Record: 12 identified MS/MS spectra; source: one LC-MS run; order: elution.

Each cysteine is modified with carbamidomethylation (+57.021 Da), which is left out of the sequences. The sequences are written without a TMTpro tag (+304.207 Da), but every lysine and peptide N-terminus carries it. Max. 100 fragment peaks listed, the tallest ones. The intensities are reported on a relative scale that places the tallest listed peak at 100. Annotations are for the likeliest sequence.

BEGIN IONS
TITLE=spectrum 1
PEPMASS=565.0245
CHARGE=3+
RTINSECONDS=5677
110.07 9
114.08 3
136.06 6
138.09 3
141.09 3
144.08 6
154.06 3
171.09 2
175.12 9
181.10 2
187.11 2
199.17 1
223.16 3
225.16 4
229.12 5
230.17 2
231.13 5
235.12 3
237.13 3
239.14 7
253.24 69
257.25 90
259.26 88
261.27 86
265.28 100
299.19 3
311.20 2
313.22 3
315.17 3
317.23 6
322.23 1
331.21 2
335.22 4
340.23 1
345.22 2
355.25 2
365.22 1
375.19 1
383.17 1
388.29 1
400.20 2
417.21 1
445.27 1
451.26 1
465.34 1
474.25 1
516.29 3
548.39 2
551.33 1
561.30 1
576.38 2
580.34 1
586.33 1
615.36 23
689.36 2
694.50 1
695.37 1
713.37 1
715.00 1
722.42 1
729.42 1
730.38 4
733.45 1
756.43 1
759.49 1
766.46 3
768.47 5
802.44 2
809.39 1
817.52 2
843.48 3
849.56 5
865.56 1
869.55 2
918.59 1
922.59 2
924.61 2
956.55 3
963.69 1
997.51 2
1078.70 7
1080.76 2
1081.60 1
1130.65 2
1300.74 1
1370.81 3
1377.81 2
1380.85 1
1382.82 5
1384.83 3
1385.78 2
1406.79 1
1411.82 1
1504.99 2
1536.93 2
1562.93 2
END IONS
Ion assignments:
| m/z | ion |
|---|---|
| 175.12 | y1+ |
| 400.20 | y3-NH3+ |
| 516.29 | y4+ |
| 615.36 | y5+ |
| 730.38 | y6+ |
| 956.55 | y8+ |
| 963.69 | b3+ |
| 1078.70 | b4+ |
Candidate: KLLDVVNQR
Match probability: 90%
Calculated monoisotopic mass: 1692.0543 Da | Matched intensity: 8% | Order taken from the database: V6-Q8

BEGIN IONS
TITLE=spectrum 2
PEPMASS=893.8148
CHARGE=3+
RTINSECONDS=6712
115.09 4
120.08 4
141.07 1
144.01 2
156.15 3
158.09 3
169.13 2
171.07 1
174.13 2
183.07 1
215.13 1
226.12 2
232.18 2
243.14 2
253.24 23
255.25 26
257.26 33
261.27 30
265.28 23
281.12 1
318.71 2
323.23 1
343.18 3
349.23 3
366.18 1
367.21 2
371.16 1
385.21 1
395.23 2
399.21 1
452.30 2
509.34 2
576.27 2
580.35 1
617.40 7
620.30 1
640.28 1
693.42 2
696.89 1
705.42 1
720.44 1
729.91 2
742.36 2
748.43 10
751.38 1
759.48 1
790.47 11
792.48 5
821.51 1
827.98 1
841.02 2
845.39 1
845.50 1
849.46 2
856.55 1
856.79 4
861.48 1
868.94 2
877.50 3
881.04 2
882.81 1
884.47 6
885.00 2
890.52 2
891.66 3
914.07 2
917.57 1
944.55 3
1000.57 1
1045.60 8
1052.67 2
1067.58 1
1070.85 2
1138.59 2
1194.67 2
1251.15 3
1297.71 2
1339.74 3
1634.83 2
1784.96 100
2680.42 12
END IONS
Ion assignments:
| m/z | ion |
|---|---|
| 617.40 | b3+ |
| 693.42 | y4+ |
| 720.44 | a4+ |
| 748.43 | b4+ |
| 790.47 | y5+ |
| 845.50 | b5+ |
| 877.50 | y6+ |
| 944.55 | b6+ |
| 1045.60 | b7+ |
| 1138.59 | y8+ |
| 1634.83 | y13+ |
| 1784.96 | b14-H2O+ |
Candidate: QALMPVTPQASICTSPGQGK
Match probability: 90%
Calculated monoisotopic mass: 2678.4381 Da | Matched intensity: 36% | Order taken from the database: Q1-L3, P8-I12, C13-T14, G17-K20

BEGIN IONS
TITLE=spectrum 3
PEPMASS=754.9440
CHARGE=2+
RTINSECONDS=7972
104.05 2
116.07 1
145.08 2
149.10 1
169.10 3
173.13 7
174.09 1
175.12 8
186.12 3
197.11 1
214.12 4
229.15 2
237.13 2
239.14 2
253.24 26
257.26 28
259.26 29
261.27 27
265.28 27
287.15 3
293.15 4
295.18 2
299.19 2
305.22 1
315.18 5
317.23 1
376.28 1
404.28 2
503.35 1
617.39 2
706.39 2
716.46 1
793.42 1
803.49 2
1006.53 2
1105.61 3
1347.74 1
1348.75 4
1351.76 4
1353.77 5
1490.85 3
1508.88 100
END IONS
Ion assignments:
| m/z | ion |
|---|---|
| 104.05 | Imm-M |
| 175.12 | y1+ |
| 305.22 | intact tag |
| 376.28 | a1+ |
| 404.28 | b1+ |
| 503.35 | b2+ |
| 617.39 | b3+ |
| 706.39 | y6+ |
| 716.46 | b4+ |
| 793.42 | y7+ |
| 803.49 | b5+ |
| 1006.53 | y9+ |
| 1105.61 | y10+ |
| 1508.88 | prec+ |
Candidate: VVNVSSMLSLR
Match probability: 90%
Calculated monoisotopic mass: 1507.8717 Da | Matched intensity: 39% | Order taken from the database: S6-L10

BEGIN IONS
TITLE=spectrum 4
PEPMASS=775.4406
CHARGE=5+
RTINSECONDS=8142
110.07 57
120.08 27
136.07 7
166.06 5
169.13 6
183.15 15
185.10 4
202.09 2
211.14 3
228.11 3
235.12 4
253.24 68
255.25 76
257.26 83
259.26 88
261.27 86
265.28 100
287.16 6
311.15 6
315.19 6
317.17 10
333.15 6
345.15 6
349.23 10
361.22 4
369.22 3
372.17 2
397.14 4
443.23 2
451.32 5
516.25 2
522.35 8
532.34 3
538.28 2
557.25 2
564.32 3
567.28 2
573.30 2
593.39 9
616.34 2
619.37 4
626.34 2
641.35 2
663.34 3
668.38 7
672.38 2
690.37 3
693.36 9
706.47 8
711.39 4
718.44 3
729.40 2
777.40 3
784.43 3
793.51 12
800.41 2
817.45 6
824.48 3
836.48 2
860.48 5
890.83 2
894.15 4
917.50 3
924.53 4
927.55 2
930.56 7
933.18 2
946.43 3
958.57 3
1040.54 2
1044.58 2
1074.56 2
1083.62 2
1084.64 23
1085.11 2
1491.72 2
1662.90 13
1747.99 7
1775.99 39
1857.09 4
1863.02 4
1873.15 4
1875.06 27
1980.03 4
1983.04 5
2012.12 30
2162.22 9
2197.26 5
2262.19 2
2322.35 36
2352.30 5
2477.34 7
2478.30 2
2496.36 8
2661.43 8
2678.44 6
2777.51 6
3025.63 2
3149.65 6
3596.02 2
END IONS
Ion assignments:
| m/z | ion |
|---|---|
| 110.07 | Imm-H |
| 120.08 | Imm-F |
| 372.17 | int(FHS) |
| 451.32 | y1+ |
| 522.35 | y2+ |
| 532.34 | b2+ |
| 593.39 | y3+ |
| 619.37 | b3+ |
| 706.47 | y4+ |
| 718.44 | b4+ |
| 784.43 | b18+++ |
| 793.51 | y5+ |
| 817.45 | y13-H2O++ |
| 930.56 | y6+ |
| 1662.90 | b12+ |
| 1747.99 | a13+ |
| 1775.99 | b13+ |
| 1875.06 | b14+ |
| 2012.12 | b15+ |
| 2477.34 | b20-H2O+ |
| 2478.30 | b20-NH3+ |
| 3149.65 | b26-H2O+ |
Candidate: LNSVQSSERPLFLVHPIEGSTTVFHSLAAK
Match probability: 99%
Calculated monoisotopic mass: 3872.1446 Da | Matched intensity: 25% | Order taken from the database: L1-N2, Q5-F12, P16-E18, G19-F24

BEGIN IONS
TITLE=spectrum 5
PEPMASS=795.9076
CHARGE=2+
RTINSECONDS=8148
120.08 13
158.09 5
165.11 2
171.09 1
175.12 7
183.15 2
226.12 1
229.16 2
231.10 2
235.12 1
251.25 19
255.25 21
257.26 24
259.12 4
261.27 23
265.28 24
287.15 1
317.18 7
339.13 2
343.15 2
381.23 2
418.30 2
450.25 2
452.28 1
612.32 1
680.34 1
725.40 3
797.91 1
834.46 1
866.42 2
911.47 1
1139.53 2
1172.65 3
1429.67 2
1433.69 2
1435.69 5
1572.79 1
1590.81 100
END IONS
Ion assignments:
| m/z | ion |
|---|---|
| 120.08 | Imm-F |
| 158.09 | y1-NH3+ |
| 175.12 | y1+ |
| 450.25 | y4+ |
| 452.28 | b1+ |
| 680.34 | y6+ |
| 725.40 | b3+ |
| 866.42 | y7+ |
| 911.47 | b4+ |
| 1139.53 | y9+ |
| 1590.81 | prec+ |
Candidate: FCIWTEGAFR
Match probability: 90%
Calculated monoisotopic mass: 1589.7985 Da | Matched intensity: 46% | Order taken from the database: C2-I3, T5-E6, G7-F9

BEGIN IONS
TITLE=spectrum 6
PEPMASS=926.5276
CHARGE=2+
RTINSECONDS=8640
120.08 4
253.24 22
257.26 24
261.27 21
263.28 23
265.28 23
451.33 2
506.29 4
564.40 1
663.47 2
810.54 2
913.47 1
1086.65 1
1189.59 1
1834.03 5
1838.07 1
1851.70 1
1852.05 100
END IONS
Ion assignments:
| m/z | ion |
|---|---|
| 120.08 | Imm-F |
| 506.29 | b2+ |
| 564.40 | y2+ |
| 663.47 | y3+ |
| 810.54 | y4+ |
| 913.47 | b5+ |
| 1086.65 | y6+ |
| 1189.59 | b7+ |
| 1852.05 | prec+ |
Candidate: SNPYFEFVLK
Match probability: 90%
Calculated monoisotopic mass: 1851.0428 Da | Matched intensity: 49% | Order taken from the database: S1-N2, P3-Y4, L9-K10

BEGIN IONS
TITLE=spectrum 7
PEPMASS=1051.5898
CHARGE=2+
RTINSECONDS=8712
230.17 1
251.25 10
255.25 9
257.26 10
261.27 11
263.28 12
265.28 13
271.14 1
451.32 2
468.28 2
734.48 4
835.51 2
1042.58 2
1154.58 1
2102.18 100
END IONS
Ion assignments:
| m/z | ion |
|---|---|
| 451.32 | y1+ |
| 468.28 | b1+ |
| 734.48 | y4+ |
| 835.51 | y5+ |
| 1042.58 | prec-H2O++ |
| 1154.58 | b6+ |
| 2102.18 | prec+ |
Candidate: YFQTYFLTPSVK
Match probability: 90%
Calculated monoisotopic mass: 2101.1745 Da | Matched intensity: 62% | Order taken from the database: F2-F6, P9-V11

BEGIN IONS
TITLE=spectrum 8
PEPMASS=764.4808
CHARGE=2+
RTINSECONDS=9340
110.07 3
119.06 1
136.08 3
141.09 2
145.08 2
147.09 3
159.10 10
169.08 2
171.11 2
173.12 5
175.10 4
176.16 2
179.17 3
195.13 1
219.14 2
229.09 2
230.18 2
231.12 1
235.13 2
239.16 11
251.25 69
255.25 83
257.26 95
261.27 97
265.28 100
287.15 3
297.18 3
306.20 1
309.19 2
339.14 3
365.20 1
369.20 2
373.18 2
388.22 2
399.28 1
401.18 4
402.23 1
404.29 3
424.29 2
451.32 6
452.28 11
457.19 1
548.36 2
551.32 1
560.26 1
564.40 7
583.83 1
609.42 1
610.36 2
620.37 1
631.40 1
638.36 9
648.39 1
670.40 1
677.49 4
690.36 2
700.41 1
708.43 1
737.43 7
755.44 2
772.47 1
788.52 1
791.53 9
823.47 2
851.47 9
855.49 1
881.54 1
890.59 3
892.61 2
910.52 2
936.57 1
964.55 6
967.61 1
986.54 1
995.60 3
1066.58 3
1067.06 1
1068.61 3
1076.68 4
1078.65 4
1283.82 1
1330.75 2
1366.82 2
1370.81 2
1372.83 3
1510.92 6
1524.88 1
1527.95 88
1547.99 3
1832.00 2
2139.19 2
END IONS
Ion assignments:
| m/z | ion |
|---|---|
| 424.29 | a1+ |
| 451.32 | y1+ |
| 452.28 | b1+ |
| 564.40 | y2+ |
| 610.36 | a2+ |
| 638.36 | b2+ |
| 677.49 | y3+ |
| 737.43 | b3+ |
| 791.53 | y4+ |
| 823.47 | a4+ |
| 851.47 | b4+ |
| 890.59 | y5+ |
| 964.55 | b5+ |
| 1076.68 | y6+ |
| 1527.95 | prec+ |
Candidate: FWVNILK
Match probability: 90%
Calculated monoisotopic mass: 1526.9470 Da | Matched intensity: 21% | Order taken from the database: none

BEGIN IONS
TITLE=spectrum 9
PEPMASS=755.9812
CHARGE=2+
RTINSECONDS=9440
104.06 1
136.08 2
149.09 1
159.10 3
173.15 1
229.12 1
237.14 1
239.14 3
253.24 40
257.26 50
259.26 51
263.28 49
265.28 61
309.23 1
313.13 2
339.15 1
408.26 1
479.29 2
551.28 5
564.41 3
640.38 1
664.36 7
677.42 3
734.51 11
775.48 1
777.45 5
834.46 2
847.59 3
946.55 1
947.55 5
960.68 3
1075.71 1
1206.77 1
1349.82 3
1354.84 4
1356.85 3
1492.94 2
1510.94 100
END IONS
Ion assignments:
| m/z | ion |
|---|---|
| 104.06 | Imm-M |
| 408.26 | a1+ |
| 551.28 | b2+ |
| 564.41 | y2+ |
| 664.36 | b3+ |
| 734.51 | y4+ |
| 777.45 | b4+ |
| 834.46 | b5+ |
| 847.59 | y5+ |
| 947.55 | b6+ |
| 960.68 | y6+ |
| 1075.71 | y7+ |
| 1510.94 | prec+ |
Candidate: MDLIGLLK
Match probability: 90%
Calculated monoisotopic mass: 1509.9450 Da | Matched intensity: 34% | Order taken from the database: L7-K8

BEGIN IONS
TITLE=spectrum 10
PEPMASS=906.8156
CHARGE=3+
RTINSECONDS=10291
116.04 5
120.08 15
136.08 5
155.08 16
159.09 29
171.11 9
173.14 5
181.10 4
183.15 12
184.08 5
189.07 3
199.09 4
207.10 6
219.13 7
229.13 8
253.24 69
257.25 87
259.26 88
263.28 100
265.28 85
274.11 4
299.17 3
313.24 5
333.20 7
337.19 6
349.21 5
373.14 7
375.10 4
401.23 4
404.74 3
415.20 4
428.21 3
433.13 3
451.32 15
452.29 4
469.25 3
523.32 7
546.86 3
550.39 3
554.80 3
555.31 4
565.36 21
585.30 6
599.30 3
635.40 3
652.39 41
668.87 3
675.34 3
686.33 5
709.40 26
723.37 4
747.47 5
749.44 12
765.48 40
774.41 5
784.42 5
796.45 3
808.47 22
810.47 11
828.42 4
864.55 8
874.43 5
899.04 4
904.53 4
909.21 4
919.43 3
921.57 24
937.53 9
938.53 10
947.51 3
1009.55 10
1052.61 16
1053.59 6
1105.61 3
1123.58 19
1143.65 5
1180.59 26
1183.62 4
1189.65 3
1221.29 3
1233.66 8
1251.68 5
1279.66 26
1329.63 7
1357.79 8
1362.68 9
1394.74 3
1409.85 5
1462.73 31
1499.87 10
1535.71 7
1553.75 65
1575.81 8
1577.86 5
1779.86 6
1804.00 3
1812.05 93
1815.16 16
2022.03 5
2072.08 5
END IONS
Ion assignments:
| m/z | ion |
|---|---|
| 120.08 | Imm-F |
| 159.09 | Imm-W |
| 373.14 | int(EADG) |
| 451.32 | y1+ |
| 523.32 | b2+ |
| 565.36 | y2+ |
| 652.39 | y3+ |
| 709.40 | b3+ |
| 747.47 | y4-H2O+ |
| 765.48 | y4+ |
| 808.47 | b4+ |
| 864.55 | y5+ |
| 921.57 | y6+ |
| 1052.61 | y7+ |
| 1123.58 | b7+ |
| 1180.59 | b8+ |
| 1251.68 | a9+ |
| 1279.66 | b9+ |
| 1535.71 | b11-H2O+ |
| 1553.75 | b11+ |
| 1779.86 | b13-H2O+ |
Candidate: FAWVEADGVNCIMGVLSNK
Match probability: 99%
Calculated monoisotopic mass: 2717.4166 Da | Matched intensity: 31% | Order taken from the database: F1-A2, E5-D7, N10-C11

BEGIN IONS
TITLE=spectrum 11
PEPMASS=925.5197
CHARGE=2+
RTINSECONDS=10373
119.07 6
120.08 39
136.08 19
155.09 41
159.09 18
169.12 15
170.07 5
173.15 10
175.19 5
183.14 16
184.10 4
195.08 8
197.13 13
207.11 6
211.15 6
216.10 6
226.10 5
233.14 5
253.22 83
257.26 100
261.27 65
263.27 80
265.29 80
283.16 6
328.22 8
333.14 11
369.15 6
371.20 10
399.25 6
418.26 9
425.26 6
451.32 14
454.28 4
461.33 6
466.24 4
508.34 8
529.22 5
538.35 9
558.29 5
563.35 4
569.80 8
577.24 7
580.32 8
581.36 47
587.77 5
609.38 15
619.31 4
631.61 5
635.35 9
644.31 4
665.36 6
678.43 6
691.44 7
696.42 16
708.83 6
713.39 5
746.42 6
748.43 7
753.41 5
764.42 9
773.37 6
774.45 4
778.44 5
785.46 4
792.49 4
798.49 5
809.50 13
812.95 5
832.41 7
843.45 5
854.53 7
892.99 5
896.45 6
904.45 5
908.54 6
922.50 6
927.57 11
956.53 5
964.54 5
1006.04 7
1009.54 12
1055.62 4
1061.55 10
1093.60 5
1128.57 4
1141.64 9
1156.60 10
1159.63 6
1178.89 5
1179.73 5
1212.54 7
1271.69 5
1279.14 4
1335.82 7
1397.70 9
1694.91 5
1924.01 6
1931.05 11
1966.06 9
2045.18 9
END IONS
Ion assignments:
| m/z | ion |
|---|---|
| 120.08 | Imm-F |
| 328.22 | y3+ |
| 581.36 | y6+ |
| 665.36 | b3+ |
| 778.44 | b4+ |
| 922.50 | b6+ |
| 1009.54 | b7+ |
| 1156.60 | b8+ |
Candidate: SCLLGSSFIPVGPLV
Match probability: 90%
Calculated monoisotopic mass: 1849.0344 Da | Matched intensity: 11% | Order taken from the database: S1-L3, G5-S6, P10-G12, P13-V15

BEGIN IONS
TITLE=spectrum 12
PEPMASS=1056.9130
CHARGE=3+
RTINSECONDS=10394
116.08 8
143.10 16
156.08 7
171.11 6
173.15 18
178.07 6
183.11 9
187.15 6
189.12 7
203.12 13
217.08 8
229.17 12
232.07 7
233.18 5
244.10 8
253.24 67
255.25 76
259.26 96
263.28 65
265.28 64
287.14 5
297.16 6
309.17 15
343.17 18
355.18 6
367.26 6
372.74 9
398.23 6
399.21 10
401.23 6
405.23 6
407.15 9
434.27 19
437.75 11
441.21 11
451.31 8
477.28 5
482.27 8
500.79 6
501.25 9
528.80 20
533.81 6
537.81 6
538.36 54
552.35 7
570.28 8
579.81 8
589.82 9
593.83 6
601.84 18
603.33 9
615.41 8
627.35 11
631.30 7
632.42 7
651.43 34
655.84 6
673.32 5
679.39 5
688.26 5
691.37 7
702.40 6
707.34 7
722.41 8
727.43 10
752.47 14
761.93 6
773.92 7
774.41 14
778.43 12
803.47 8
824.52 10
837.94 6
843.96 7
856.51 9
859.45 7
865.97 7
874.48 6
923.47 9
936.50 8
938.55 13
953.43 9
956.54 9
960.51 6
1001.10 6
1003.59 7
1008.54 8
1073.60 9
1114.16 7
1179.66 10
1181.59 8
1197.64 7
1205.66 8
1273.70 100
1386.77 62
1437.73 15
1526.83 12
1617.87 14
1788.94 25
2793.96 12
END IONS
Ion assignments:
| m/z | ion |
|---|---|
| 451.31 | y1+ |
| 533.81 | y7++ |
| 538.36 | y2+ |
| 651.43 | y3+ |
| 727.43 | b4-H2O+ |
| 752.47 | y4+ |
| 874.48 | b5+ |
| 938.55 | y6+ |
| 1197.64 | y8+ |
| 1273.70 | b9+ |
| 1386.77 | b10+ |
| 1617.87 | b12+ |
Candidate: EPTIESLQALCALGLAMQDATLSK
Match probability: 90%
Calculated monoisotopic mass: 3167.7067 Da | Matched intensity: 23% | Order taken from the database: E1-E5, S6-A9, C11-A12, L13-A16, D19-A20

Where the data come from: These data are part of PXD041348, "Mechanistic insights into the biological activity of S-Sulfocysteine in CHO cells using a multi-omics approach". The sample comes from Cricetulus griseus. Recorded for this sample: run type: fraction series; strain: CHO-K1 GS; material: cells; extract: tryptic peptides, high pH reversed-phase fraction; fraction: fraction 4. The digestion used trypsin. MS used: timsTOF Pro.